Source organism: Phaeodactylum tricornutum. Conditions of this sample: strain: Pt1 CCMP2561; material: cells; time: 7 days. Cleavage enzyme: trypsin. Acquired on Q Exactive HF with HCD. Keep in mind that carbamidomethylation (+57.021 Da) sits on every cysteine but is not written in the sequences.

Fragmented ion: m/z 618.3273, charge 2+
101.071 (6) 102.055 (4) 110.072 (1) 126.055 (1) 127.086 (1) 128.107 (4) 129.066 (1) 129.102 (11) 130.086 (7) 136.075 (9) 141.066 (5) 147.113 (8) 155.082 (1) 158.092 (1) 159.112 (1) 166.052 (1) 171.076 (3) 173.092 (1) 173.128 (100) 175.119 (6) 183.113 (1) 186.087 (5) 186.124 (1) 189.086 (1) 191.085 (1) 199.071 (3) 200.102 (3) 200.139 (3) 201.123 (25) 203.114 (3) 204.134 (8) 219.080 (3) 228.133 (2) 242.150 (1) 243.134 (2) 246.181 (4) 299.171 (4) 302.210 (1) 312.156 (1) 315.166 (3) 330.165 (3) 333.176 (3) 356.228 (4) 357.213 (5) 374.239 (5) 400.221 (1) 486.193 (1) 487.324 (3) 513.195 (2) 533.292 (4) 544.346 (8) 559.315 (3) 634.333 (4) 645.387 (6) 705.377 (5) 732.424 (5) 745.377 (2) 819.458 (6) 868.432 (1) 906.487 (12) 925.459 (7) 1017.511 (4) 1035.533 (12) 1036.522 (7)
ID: SIESSSTGLQVK
Assignment confidence: 99%
Modifications: none
Molecular formula: C51H90N14O21
Error: -0.4 ppm
Bonds covered: 10 of 11
Organism: Phaeodactylum tricornutum
Annotated peaks:
101.071 (6)(imm Q) 102.055 (4)(imm E) 110.072 (1)(?) 126.055 (1)(?) 127.086 (1)(?) 128.107 (4)(?) 129.066 (1)(?) 129.102 (11)(y1-H2O) 130.086 (7)(y1-NH3) 136.075 (9)(?) 141.066 (5)(?) 147.113 (8)(y1) 155.082 (1)(?) 158.092 (1)(?) 159.112 (1)(?) 166.052 (1)(?) 171.076 (3)(int(ST-H2O)) 173.092 (1)(?) 173.128 (100)(a2) 175.119 (6)(?) 183.113 (1)(b2-H2O) 186.087 (5)(?) 186.124 (1)(?) 189.086 (1)(int(ST)) 191.085 (1)(?) 199.071 (3)(?) 200.102 (3)(?) 200.139 (3)(int(QV-CO)) 201.123 (25)(b2) 203.114 (3)(?) 204.134 (8)(?) 219.080 (3)(?) 228.133 (2)(int(QV)) 242.150 (1)(int(LQ)) 243.134 (2)(int(IE)) 246.181 (4)(y2) 299.171 (4)(int(GLQ)) 302.210 (1)(?) 312.156 (1)(b3-H2O) 315.166 (3)(?) 330.165 (3)(b3) 333.176 (3)(?) 356.228 (4)(y3-H2O) 357.213 (5)(y3-NH3) 374.239 (5)(y3) 400.221 (1)(int(TGLQ)) 486.193 (1)(?) 487.324 (3)(y4) 513.195 (2)(?) 533.292 (4)(?) 544.346 (8)(y5) 559.315 (3)(?) 634.333 (4)(?) 645.387 (6)(y6) 705.377 (5)(?) 732.424 (5)(y7) 745.377 (2)(?) 819.458 (6)(y8) 868.432 (1)(?) 906.487 (12)(y9) 925.459 (7)(?) 1017.511 (4)(y10-H2O) 1035.533 (12)(y10) 1036.522 (7)(?)